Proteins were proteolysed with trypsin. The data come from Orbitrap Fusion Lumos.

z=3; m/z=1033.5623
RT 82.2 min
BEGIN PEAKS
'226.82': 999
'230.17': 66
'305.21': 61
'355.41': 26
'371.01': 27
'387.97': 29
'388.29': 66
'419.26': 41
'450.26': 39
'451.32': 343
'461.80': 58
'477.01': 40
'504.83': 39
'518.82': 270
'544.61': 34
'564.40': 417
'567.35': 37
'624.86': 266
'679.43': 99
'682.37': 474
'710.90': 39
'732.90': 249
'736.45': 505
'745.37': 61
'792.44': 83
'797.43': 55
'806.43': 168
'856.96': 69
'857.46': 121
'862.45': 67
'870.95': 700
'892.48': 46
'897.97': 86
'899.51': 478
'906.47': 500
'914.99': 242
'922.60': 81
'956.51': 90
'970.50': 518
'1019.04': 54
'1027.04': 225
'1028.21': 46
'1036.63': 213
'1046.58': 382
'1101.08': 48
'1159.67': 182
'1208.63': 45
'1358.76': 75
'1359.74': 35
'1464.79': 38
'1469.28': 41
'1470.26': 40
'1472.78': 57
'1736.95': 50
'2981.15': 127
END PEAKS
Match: [+304.2071]-NK[+304.2071]ANPDDTFEAQLFYGDLK[+304.2071]
Confidence: 99%
Theoretical neutral mass: 3097.6542 Da
Mass error: +3.5 ppm
Bond coverage: 17 of 18
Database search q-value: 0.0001
Order not fixed by the main ion series: K2-A3
Peak identities: 451.32 -> y1; 564.40 -> y2; 679.43 -> y3; 736.45 -> y4; 899.51 -> y5; 450.26 -> y5++; 1046.58 -> y6; 1159.67 -> y7; 1358.76 -> y9; 419.26 -> b1; 922.60 -> b3; 461.80 -> b3++; 1036.63 -> b4; 518.82 -> b4++; 567.35 -> b5++; 624.86 -> b6++; 682.37 -> b7++; 1464.79 -> b8; 732.90 -> b8++; 806.43 -> b9++; 870.95 -> b10++; 906.47 -> b11++; 970.50 -> b12++; 1027.04 -> b13++; 797.43 -> b9-H2O++; 862.45 -> b10-NH3++; 305.21 -> whole tag